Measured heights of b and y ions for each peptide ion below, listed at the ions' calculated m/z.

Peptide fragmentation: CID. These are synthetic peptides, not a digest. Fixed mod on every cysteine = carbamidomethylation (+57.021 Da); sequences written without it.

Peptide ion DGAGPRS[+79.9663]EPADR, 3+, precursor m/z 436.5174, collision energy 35
173.056=12 "b2";175.119=2 "y1";229.622=15 "y4^2+";244.093=12 "b3";277.638=1 "b6^2+";290.146=1 "y2";301.114=5 "b4";361.183=5 "y3";377.642=2 "y6^2+";398.167=100 "b5";
425.658=6 "b8^2+";455.693=11 "y7^2+";458.236=13 "y4";504.219=26 "y8^2+";509.703=2 "b10^2+";532.730=90 "y9^2+";554.268=5 "b6";567.217=2 "b11^2+";568.248=21 "y10^2+";596.759=2 "y11^2+";
850.309=2 "b8"

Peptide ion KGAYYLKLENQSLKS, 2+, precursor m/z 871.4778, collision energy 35
347.229=2 "y3";420.224=11 "b4";434.261=6 "y4";533.800=3 "b9^2+";562.320=42 "y5";580.338=2 "y10^2+";583.287=16 "b5";654.851=5 "b11^2+";661.869=2 "y11^2+";676.362=19 "y6";
696.372=43 "b6";698.367=8 "b12^2+";743.401=5 "y12^2+";754.909=59 "b13^2+";778.920=8 "y13^2+";805.405=21 "y7";807.430=42 "y14^2+";818.956=100 "b14^2+";824.466=29 "b7";918.489=33 "y8";
937.551=23 "b8";1046.584=32 "y9";1066.593=35 "b9";1159.668=21 "y10";1180.636=10 "b10";1308.695=17 "b11";1322.731=14 "y11";1395.727=10 "b12";1485.795=4 "y12";1508.811=29 "b13";
1613.853=2 "y14"

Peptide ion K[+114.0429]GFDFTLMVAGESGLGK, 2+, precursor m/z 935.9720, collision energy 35
300.167=5 "b2";317.218=6 "y3";359.690=5 "y8^2+";374.240=13 "y4";409.224=6 "y9^2+";447.235=16 "b3";461.272=19 "y5";474.745=6 "y10^2+";527.755=6 "b8^2+";531.287=4 "y11^2+";
562.262=24 "b4";577.289=10 "b9^2+";581.810=9 "y12^2+";590.314=18 "y6";641.318=9 "b11^2+";647.336=64 "y7";655.345=9 "y13^2+";705.840=13 "b12^2+";709.330=39 "b5";712.858=18 "y14^2+";
718.373=100 "y8";749.356=13 "b13^2+";777.867=19 "b14^2+";786.392=40 "y15^2+";810.378=24 "b6";814.903=9 "y16^2+";817.441=70 "y9";834.409=12 "b15^2+";862.919=24 "b16^2+";923.462=36 "b7";
948.482=52 "y10";1054.503=44 "b8";1061.566=44 "y11";1153.571=56 "b9";1162.614=49 "y12";1224.608=59 "b10";1281.630=23 "b11";1309.682=52 "y13";1410.672=20 "b12";1424.709=18 "y14";
1497.704=9 "b13";1554.726=15 "b14";1571.777=15 "y15";1628.799=13 "y16";1667.810=9 "b15";1724.831=7 "b16"